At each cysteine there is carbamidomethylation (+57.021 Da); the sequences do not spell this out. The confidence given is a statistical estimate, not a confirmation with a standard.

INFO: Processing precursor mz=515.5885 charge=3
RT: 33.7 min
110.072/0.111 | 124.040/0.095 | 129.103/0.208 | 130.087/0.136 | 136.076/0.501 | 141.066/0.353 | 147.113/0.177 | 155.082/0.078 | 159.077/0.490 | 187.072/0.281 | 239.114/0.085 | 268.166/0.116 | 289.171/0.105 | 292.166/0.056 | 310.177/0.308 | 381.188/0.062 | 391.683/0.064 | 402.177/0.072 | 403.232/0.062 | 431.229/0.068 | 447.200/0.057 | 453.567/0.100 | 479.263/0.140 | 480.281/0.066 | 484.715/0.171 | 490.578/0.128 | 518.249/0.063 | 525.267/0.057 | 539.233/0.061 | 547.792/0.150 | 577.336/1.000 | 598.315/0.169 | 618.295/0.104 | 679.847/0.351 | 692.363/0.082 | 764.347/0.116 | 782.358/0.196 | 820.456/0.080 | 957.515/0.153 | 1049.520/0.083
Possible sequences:
1. GEYTHHKDPGIYK: 0.99
PTMs: none
Formula: C70H101N19O21
Calculated monoisotopic mass: 1543.7419 Da
Precursor error: +1.1 ppm
Intensity explained: 81%
Protein match: Methionine-R-sulfoxide reductase B3 (MSRB3, Q8IXL7)
Residues: 73-85
Species: Homo sapiens
Residues whose order the peaks leave open: G1-E2, G10-I11
Identified fragments: 147.113 [y1], 310.177 [y2], 480.281 [y4], 577.336 [y5], 289.171 [y5++], 692.363 [y6], 820.456 [y7], 957.515 [y8], 479.263 [y8++], 547.792 [y9++], 598.315 [y10++], 679.847 [y11++], 453.567 [y11+++], 187.072 [b2], 484.715 [b8++], 618.295 [b11++], 129.103 [y1-H2O], 130.087 [y1-NH3], 292.166 [y2-H2O], 159.077 [a2], 155.082 [PG internal], 239.114 [TH internal], 268.166 [PGI internal], 381.188 [HKD internal], 402.177 [YTH internal], 431.229 [PGIY internal], 518.249 [HHKD internal], 110.072 [Imm-H], 136.076 [Imm-Y]

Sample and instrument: The biological material was derived from Homo sapiens. Peptide fragmentation: HCD.